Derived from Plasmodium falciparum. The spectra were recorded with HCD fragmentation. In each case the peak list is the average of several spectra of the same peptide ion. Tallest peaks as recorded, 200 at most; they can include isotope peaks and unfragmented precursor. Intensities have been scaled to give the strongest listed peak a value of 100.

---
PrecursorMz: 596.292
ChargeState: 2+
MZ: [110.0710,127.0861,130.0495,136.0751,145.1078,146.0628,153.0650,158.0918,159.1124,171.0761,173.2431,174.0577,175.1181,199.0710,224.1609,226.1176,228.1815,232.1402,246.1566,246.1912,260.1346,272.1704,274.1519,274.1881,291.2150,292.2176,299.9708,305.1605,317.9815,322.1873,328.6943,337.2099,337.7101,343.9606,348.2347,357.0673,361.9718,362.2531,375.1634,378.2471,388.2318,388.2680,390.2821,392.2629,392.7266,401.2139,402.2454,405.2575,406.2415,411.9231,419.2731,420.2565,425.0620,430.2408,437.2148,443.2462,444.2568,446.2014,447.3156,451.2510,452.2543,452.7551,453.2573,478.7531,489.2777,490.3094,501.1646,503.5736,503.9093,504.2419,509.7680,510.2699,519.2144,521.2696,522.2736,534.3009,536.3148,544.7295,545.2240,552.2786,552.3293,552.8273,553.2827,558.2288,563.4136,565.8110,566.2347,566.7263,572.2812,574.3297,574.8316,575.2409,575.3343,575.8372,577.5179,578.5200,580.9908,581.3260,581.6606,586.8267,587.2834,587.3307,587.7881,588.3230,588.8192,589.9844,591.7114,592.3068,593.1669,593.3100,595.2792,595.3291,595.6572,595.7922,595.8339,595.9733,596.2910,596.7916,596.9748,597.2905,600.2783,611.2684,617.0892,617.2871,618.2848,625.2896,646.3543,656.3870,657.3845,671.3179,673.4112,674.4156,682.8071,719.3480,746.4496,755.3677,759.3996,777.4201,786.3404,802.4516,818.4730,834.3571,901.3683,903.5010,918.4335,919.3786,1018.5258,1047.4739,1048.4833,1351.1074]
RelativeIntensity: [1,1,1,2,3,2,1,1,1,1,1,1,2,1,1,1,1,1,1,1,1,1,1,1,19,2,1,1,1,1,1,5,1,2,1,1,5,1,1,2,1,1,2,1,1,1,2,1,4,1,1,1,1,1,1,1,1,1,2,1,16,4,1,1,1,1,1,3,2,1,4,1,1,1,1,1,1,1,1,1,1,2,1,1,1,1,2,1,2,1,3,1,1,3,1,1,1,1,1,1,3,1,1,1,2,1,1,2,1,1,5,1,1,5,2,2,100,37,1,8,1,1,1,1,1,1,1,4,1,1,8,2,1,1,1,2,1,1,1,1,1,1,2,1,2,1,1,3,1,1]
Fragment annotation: 136.08 (imm(Y)), 145.11 (tag ion), 246.16 (a_1), 274.15 (b_1), 274.19 (y_1-17), 291.22 (y_1), 292.22 (y_1 isotope), 388.23 (y_2-18), 406.24 (y_2), 437.21 (b_2), 504.24 (y_3-17), 521.27 (y_3), 522.27 (y_3 isotope), 572.28 (a_3), 587.28 (prec-18(2+)), 587.79 (prec-18(2+) isotope), 592.31 (y_4), 593.31 (y_4 isotope), 596.29 (prec(2+)), 596.79 (prec(2+) isotope), 597.29 (prec(2+) 2nd isotope), 600.28 (b_3), 671.32 (b_4), 755.37 (y_5), 786.34 (b_5), 901.37 (b_6), 918.43 (y_6)
Best match: [+144.1021]-EYYADDK[+144.1021] 99%
Share of listed intensity explained: 52% | Bond coverage: 6 of 6 | Order not shown by the fragments: none